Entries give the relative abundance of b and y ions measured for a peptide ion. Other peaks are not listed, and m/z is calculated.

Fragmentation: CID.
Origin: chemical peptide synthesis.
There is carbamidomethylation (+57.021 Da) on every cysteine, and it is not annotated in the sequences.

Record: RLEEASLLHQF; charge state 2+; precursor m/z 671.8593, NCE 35
270.1924:21 = b2
294.1448:678 = y2
300.1610:134 = b5++
329.1896:102 = y5++
372.7056:117 = y6++
399.2350:690 = b3
400.2191:174 = b7++
408.2242:182 = y7++
431.2037:1051 = y3
525.2905:2435 = b9++
528.2776:615 = b4
544.2878:499 = y4
589.3198:9999 = b10++
593.8088:155 = y10++
599.3148:871 = b5
686.3468:230 = b6
744.4039:281 = y6
799.4308:986 = b7
815.4410:369 = y7
912.5149:2688 = b8
944.4836:47 = y8
1049.5739:1966 = b9
1177.6324:580 = b10
1186.6102:43 = y10

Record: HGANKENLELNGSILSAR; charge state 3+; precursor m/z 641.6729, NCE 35
195.0876:392 = b2
246.1561:369 = y2
266.1248:452 = b3
280.1818:212 = y5++
319.1562:69 = b6++
333.1881:1866 = y3
352.2085:139 = y7++
376.1777:439 = b7++
380.1677:1434 = b4
409.2299:308 = y8++
432.7198:721 = b8++
446.2722:3698 = y4
465.7720:1293 = y9++
497.2411:2788 = b9++
508.2627:626 = b5
530.2933:152 = y10++
553.7831:5590 = b10++
559.3562:2663 = y5
586.8353:103 = y11++
610.8046:2053 = b11++
637.3052:136 = b6
646.3882:583 = y6
682.8313:609 = b13++
703.4097:8490 = y7
739.3734:869 = b14++
751.3482:580 = b7
772.4255:168 = y14++
795.9153:981 = b15++
817.4526:9999 = y8
829.4470:1034 = y15++
839.4314:473 = b16++
864.4323:1924 = b8
864.9656:1924 = y16++
874.9500:137 = b17++
893.4763:6074 = y17++
930.5367:6088 = y9
993.4749:909 = b9
1059.5793:2312 = y10
1106.5588:362 = b10
1172.6633:317 = y11
1220.6018:31 = b11
1277.6233:24 = b12
1286.7063:250 = y12
1415.7489:55 = y13
1477.7394:25 = b14

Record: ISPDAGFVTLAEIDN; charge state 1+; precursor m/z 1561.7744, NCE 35
484.2402:53 = b5
674.3356:918 = y6
688.3301:569 = b7
775.3832:1148 = y7
787.3985:1005 = b8
874.4517:348 = y8
888.4462:1279 = b9
1001.5302:5468 = b10
1021.5201:112 = y9
1072.5674:2512 = b11
1078.5415:402 = y10
1149.5786:484 = y11
1201.6100:7026 = b12
1314.6940:7704 = b13
1361.6583:9999 = y13
1429.7209:5205 = b14
1448.6903:197 = y14

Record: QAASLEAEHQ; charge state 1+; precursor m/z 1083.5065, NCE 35
358.1721:19 = b4
413.1779:1012 = y3
471.2562:94 = b5
484.2150:3159 = y4
600.2988:226 = b6
613.2576:1587 = y5
671.3359:388 = b7
726.3417:1123 = y6
800.3785:1802 = b8
813.3737:2646 = y7
884.4108:2829 = y8
937.4374:9999 = b9
955.4479:886 = y9

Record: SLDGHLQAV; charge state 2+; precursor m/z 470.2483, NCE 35
189.1234:4069 = y2
201.1234:3305 = b2
284.1661:18 = y5++
312.1610:13 = b6++
316.1503:774 = b3
317.1819:319 = y3
370.1903:276 = y7++
373.1718:278 = b4
376.1903:460 = b7++
411.7089:9364 = b8++
426.7323:511 = y8++
430.2660:401 = y4
510.2307:473 = b5
567.3250:95 = y5
623.3148:870 = b6
624.3464:1224 = y6
739.3734:9999 = y7
751.3734:9003 = b7
822.4105:7231 = b8

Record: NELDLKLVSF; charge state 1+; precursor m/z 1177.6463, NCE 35
357.1768:779 = b3
465.2708:196 = y4
472.2038:3452 = b4
585.2878:3759 = b5
593.3657:1717 = y5
706.4498:1800 = y6
713.3828:1943 = b6
821.4767:426 = y7
826.4669:6606 = b7
925.5353:9999 = b8
934.5608:345 = y8
1012.5673:3889 = b9
1063.6034:100 = y9

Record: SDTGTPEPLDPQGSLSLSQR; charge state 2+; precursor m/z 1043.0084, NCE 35
303.1775:41 = y2
304.1139:22 = b3
361.1354:20 = b4
390.2096:644 = y3
462.1831:376 = b5
503.2936:345 = y4
536.7909:77 = y10++
559.2358:29 = b6
590.3256:1042 = y5
594.3044:53 = y11++
688.2784:776 = b7
699.3728:904 = y13++
703.4097:511 = y6
763.8941:49 = y14++
785.3312:26 = b8
790.4418:361 = y7
812.4205:7802 = y15++
847.4632:1038 = y8
862.9443:504 = y16++
898.4153:594 = b9
975.5218:131 = y9
999.4924:60 = y19++
1013.4422:2573 = b10
1072.5746:9999 = y10
1110.4950:15 = b11
1187.6014:2312 = y11
1238.5536:374 = b12
1295.5750:122 = b13
1300.6855:110 = y12
1382.6071:176 = b14
1397.7383:4711 = y13
1495.6910:310 = b15
1526.7809:186 = y14
1582.7231:119 = b16
1623.8336:1374 = y15
1695.8071:324 = b17
1724.8813:16 = y16
1781.9028:11 = y17
1782.8392:75 = b18
1882.9504:1 = y18
1910.8978:80 = b19

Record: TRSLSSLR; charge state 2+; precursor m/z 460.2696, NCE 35
175.1190:4108 = y1
258.1561:1650 = b2
273.1557:40 = b5++
288.1792:594 = y5++
288.2030:594 = y2
331.6952:18 = y6++
345.1881:660 = b3
373.2138:60 = b7++
375.2350:710 = y3
409.7458:1507 = y7++
462.2671:314 = y4
545.3042:912 = b5
575.3511:2258 = y5
632.3362:2907 = b6
662.3832:9999 = y6
745.4203:6528 = b7

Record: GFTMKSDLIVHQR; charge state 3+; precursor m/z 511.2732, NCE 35
152.0924:27 = y2++
175.1190:685 = y1
205.0972:733 = b2
220.6219:1883 = y3++
270.1561:2951 = y4++
283.1438:120 = b5++
303.1775:2334 = y2
306.1448:986 = b3
326.6598:1089 = b6++
326.6981:1089 = y5++
383.2401:4785 = y6++
384.1733:188 = b7++
437.1853:1684 = b4
440.2365:9145 = y3
484.2696:2374 = y8++
497.2573:424 = b9++
539.3049:9999 = y4
546.7916:179 = b10++
548.3171:2024 = y9++
565.2803:223 = b5
613.8373:2539 = y10++
615.3210:1058 = b11++
652.3123:1620 = b6
652.3889:1620 = y5
664.3612:8808 = y11++
679.3503:580 = b12++
737.8954:57 = y12++
765.4730:410 = y6
767.3392:2527 = b7
880.4233:4311 = b8
880.4999:4311 = y7
967.5320:392 = y8
993.5074:2035 = b9
1092.5758:605 = b10
1095.6270:67 = y9

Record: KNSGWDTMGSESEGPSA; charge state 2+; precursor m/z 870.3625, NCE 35
274.1397:1293 = y3
330.1772:156 = b3
331.1612:2876 = y4
387.1987:339 = b4
460.2038:1467 = y5
532.7269:78 = b10++
547.2358:3791 = y6
573.2780:2746 = b5
597.2482:319 = b11++
676.2784:1399 = y7
688.3049:4372 = b6
705.2855:399 = b13++
733.7963:459 = b14++
763.3104:2021 = y8
782.3226:847 = b15++
789.3526:3952 = b7
820.3319:8334 = y9
825.8387:5161 = b16++
920.3931:9999 = b8
951.3724:3913 = y10
977.4146:2263 = b9
1052.4200:3361 = y11
1064.4465:2878 = b10
1167.4470:3144 = y12
1193.4891:6122 = b11
1280.5212:3347 = b12
1353.5264:707 = y13
1409.5638:8578 = b13
1410.5479:4780 = y14
1466.5852:5112 = b14
1497.5798:859 = y15
1563.6381:11 = b15
1611.6228:46 = y16

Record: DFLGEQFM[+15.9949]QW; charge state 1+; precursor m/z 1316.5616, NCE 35
376.1867:21 = b3
433.2082:29 = b4
480.1911:353 = y3
562.2507:188 = b5
627.2595:1299 = y4
690.3093:655 = b6
755.3181:1310 = y5
837.3777:2483 = b7
884.3607:341 = y6
941.3822:2544 = y7
984.4131:3962 = b8
1054.4662:3772 = y8
1112.4717:9999 = b9
1201.5347:492 = y9